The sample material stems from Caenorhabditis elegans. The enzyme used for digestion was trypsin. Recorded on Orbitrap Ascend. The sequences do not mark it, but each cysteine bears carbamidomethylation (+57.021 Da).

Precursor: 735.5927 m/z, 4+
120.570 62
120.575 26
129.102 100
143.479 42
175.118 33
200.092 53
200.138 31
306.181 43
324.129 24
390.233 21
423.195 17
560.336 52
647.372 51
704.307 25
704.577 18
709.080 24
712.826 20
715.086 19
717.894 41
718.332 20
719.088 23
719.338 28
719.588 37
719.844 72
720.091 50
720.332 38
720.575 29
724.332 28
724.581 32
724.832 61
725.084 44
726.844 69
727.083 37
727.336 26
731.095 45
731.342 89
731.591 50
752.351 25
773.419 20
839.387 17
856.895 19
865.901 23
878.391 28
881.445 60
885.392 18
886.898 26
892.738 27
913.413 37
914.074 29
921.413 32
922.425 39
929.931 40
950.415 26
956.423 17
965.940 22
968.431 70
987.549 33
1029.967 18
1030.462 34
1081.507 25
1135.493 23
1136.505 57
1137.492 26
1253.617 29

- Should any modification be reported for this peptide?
  Yes (oxidation on M20).

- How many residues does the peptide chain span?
  The peptide is 28 residues long.

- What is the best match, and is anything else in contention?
  GEHVSIESEIQSCKSTASQM(+15.99)SSGITAAK
Match probability: 0.90

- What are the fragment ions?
  - 390.23: y4
- 560.34: y6
- 647.37: y7
- 881.45: y9
- 865.90: y17^2
- 929.93: y18^2
- 324.13: b3
- 423.20: b4
- 752.35: b7
- 839.39: b8
- 968.43: b9
- 1081.51: b10
- 886.90: b16^2
- 922.43: b17^2
- 965.94: b18^2
- 1029.97: b19^2
- 129.10: y1-18
- 200.14: y2-18
- 856.90: y17-18^2
- 921.41: y18-17^2
- 950.42: b9-18
- 878.39: b16-17^2
- 913.41: b17-18^2
- 731.10: p-18^4
- 731.34: p-17^4
- 731.59: p-17^4 isotope
- 1030.46: b19^2 isotope

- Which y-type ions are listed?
  y4, y6, y7, y9, y17 and y18.